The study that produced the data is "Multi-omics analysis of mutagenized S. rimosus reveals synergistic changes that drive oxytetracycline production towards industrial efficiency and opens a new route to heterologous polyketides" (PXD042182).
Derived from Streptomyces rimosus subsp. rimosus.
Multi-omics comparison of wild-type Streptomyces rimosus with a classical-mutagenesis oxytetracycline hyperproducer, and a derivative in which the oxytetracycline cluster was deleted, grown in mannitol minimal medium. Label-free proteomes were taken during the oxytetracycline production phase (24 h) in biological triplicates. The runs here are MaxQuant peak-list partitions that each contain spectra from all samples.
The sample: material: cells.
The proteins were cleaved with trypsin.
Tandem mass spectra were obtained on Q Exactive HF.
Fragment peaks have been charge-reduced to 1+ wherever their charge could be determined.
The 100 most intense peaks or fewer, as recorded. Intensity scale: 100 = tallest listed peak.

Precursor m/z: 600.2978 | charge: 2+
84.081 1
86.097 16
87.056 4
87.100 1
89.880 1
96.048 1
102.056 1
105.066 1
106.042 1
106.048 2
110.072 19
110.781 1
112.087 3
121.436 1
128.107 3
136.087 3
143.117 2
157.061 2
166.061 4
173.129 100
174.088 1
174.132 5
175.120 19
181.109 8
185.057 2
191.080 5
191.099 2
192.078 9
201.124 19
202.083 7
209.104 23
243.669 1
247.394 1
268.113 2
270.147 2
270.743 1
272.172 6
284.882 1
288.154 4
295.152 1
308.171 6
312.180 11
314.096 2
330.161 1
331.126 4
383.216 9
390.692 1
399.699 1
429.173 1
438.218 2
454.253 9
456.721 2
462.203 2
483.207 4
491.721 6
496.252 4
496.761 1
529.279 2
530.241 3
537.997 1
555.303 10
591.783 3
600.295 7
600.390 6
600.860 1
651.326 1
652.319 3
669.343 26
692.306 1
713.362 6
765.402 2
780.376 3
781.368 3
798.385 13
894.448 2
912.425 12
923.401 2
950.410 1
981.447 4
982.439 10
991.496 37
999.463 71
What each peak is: 175.12 -> y1, 272.17 -> y2, 765.40 -> y6, 894.45 -> y7, 991.50 -> y8, 496.25 -> y8 2+, 209.10 -> b2, 692.31 -> b6, 181.11 -> a2, 591.78 -> precursor-NH3 2+, 102.06 -> E immonium, 110.07 -> H immonium, 112.09 -> R-NH3 immonium
Possible sequences:
#1 AHPEEQVHPR | 98%
PTMs: none | Theoretical neutral mass: 1198.5843 Da | Error: -2.7 ppm | Share of listed intensity explained: 22% | Cleavages seen: 6 of 9 | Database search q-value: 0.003 | Protein: 3-dehydroshikimate dehydratase (asbF, A0ABY3Z6R1) | Taxon: Streptomyces rimosus | Precursor neutral mass: 1198.581 Da